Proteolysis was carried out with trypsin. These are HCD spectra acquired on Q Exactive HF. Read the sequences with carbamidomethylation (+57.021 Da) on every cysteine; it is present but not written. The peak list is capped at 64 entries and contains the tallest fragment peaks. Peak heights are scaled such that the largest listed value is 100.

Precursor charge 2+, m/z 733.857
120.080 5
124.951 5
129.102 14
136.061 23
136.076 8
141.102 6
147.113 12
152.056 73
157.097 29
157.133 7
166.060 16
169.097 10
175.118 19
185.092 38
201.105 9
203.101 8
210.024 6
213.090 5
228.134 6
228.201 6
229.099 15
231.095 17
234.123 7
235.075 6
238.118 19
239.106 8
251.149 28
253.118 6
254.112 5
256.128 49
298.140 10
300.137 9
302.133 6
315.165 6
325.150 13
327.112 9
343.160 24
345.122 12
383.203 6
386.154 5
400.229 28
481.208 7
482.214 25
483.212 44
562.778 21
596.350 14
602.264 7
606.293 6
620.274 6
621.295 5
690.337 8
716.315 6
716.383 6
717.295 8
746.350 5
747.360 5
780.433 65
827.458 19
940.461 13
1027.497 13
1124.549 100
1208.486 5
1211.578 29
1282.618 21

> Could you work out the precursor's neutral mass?
A neutral mass of 1465.699 Da follows from (m/z − 1.00728) × 2.

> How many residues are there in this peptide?
Residue count: 14.

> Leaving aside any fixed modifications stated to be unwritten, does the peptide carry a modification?
Nope.

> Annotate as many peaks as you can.
141.102 (PA-CO internal), 157.097 (a2), 169.097 (PA internal), 175.118 (y1), 185.092 (b2), 228.134 (a3), 238.118 (b3-H2O), 256.128 (b3), 315.165 (a4), 325.150 (b4-H2O), 327.112 (PSC-H2O internal), 343.160 (b4), 345.122 (PSC internal), 383.203 (y3-NH3), 400.229 (y3), 562.778 (y10++), 596.350 (y5), 606.293 (y11++), 690.337 (y13++), 780.433 (y7), 940.461 (y8), 1027.497 (y9), 1124.549 (y10), 1211.578 (y11), 1282.618 (y12)

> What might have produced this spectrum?
1) SPASPSCPSPVPQR (confidence 0.99)

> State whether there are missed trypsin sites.
Zero missed sites.

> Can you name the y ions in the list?
y1, y3, y5, y7, y8, y9, y10, y11, y12 and y13.

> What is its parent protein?
TANK-binding kinase 1-binding protein 1 (TBKBP1, A7MCY6), residues 385 to 398.

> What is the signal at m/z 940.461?
m/z: 940.461 | Ion: y8 | Description: the last 8 residues (CPSPVPQR), charge 1+